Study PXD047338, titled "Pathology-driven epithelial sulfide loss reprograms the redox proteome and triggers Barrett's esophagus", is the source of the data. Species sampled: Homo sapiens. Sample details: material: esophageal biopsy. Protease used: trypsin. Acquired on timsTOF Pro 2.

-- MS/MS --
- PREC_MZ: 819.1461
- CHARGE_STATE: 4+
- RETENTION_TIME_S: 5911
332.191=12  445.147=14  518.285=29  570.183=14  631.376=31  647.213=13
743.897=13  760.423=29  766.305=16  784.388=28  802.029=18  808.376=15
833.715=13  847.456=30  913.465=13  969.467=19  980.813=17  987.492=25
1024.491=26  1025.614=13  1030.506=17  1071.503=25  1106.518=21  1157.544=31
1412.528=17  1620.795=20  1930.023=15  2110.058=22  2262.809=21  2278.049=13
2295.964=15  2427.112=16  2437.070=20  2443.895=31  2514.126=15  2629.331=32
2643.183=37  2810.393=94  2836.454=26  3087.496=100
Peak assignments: y(26) at 3087.496, b(22) at 2643.183, y(6) at 631.376, y(8) at 847.456, y(5) at 518.285, y(7) at 760.423, b(18)++ at 1106.518, b(20) at 2427.112, b(21) at 2514.126
Possible sequences: {"DAEEW(ox)FFTKTEELNREVATNSELVQSGK": "doubtful, 30%"}
Measured neutral mass: 3272.555 Da